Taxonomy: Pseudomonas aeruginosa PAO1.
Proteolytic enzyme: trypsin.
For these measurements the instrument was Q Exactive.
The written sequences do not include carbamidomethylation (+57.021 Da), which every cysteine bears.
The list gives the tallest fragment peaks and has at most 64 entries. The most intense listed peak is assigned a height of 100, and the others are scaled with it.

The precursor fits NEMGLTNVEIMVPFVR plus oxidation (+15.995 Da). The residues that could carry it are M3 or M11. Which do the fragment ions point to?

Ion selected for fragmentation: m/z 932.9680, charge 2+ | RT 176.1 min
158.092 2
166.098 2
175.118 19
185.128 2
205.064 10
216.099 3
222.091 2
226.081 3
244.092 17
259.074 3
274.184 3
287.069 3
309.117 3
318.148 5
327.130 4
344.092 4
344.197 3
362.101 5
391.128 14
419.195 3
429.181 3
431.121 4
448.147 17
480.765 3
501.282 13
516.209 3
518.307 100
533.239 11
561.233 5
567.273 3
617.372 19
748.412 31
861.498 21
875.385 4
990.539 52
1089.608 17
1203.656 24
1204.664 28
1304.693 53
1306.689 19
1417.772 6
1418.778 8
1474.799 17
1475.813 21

Site: M3. Peptide: NEM(+15.99)GLTNVEIMVPFVR. Checked against y6 at 748.412, y8 at 990.539 and y11 at 1304.693: M3 fits, no fit for M11.

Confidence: very strong
Interpreted peaks:
158.092 → y1-NH3
175.118 → y1
205.064 → M(+15.99)G internal
216.099 → a2
226.081 → b2-H2O
244.092 → b2
274.184 → y2
318.148 → M(+15.99)GL internal
327.130 → b3-CH4SO
344.197 → IMV internal
391.128 → b3
419.195 → M(+15.99)GLT internal
431.121 → b4-NH3
448.147 → b4
501.282 → y4-NH3
518.307 → y4
533.239 → a5
561.233 → b5
617.372 → y5
748.412 → y6
861.498 → y7
875.385 → b8
990.539 → y8
1089.608 → y9
1203.656 → y10
1204.664 → y10 isotope
1304.693 → y11
1417.772 → y12
1418.778 → y12 isotope
1474.799 → y13
1475.813 → y13 isotope